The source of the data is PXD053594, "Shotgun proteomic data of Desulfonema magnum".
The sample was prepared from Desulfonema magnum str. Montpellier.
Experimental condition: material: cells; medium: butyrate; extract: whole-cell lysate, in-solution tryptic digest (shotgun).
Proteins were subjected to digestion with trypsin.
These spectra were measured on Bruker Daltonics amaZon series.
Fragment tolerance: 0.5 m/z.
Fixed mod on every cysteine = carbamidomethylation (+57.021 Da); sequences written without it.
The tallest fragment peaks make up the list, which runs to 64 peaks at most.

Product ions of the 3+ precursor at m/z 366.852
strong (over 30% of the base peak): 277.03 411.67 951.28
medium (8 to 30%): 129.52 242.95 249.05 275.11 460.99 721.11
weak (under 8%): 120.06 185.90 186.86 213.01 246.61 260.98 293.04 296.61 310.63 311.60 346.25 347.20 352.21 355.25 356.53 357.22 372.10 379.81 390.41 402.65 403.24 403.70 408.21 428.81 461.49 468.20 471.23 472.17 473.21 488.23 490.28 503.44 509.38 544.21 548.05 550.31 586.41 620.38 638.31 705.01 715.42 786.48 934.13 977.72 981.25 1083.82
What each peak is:
275.11 → y2
460.99 → y4
411.67 → y7++
951.28 → y8
277.03 → b2
408.21 → b3
355.25 → b6++
402.65 → y7-H2O++
310.63 → b5-H2O++
249.05 → a2
Suggested sequence: FEMTEADKK
Match probability: 99%
PTMs: none; Molecular formula: C47H75N11O17S; Calculated mass: 1097.5063 Da; Share of listed intensity explained: 62%; Bonds covered: 6 of 8; Protein: sulfate adenylyltransferase (sat, A0A975BU56); Residues: 123-131; Measured neutral mass: 1097.534 Da; Order taken from the database: T4-E5